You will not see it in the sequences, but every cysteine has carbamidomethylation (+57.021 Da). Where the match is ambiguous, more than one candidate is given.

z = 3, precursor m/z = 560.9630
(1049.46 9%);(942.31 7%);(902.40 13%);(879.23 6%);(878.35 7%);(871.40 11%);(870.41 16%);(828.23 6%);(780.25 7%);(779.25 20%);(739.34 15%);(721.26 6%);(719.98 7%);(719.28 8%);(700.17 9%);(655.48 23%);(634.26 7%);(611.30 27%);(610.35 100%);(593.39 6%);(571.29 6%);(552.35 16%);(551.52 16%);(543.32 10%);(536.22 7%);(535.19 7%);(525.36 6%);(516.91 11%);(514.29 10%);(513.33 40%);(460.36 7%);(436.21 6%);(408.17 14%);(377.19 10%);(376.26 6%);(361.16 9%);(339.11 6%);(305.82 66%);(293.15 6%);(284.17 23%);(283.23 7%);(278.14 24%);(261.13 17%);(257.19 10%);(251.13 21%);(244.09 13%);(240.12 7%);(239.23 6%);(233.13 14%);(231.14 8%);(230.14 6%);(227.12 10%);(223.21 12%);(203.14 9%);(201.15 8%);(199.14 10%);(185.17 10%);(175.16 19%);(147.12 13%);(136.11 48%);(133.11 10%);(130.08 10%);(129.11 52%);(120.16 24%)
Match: DQKPYFYEPPLKR
Posterior probability: 0.99
Other contenders: none found
Modified residues: none
Elemental formula: C80H117N19O21
Mass error: +0.0 ppm
Share of listed intensity explained: 50%
Cleavages seen: 8 of 12
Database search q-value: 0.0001
Protein: Transcription factor Adf-1 (Adf1, P05552)
Protein's organism: Drosophila melanogaster
Measured neutral mass: 1679.867 Da
Order taken from the database: D1-Q2, P4-Y5, P10-K12
Peaks accounted for:
mz,ion
120.16,imm(F)
136.11,imm(Y)
175.16,y1
244.09,b2
257.19,y4++
305.82,y5++
513.33,y4
514.29,y4 iso1
525.36,y8++
536.22,b8++
593.39,y5-NH3
610.35,y5
611.30,y5 iso1
655.48,y10++
719.28,y11++
739.34,y6
779.25,b6
780.25,b6 iso1
902.40,y7
942.31,b7
1049.46,y8

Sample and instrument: Species in the dataset: Drosophila melanogaster and Homo sapiens. Enzyme: trypsin. Run on Orbitrap Fusion. The fragment scans are low resolution (about ±0.5 m/z).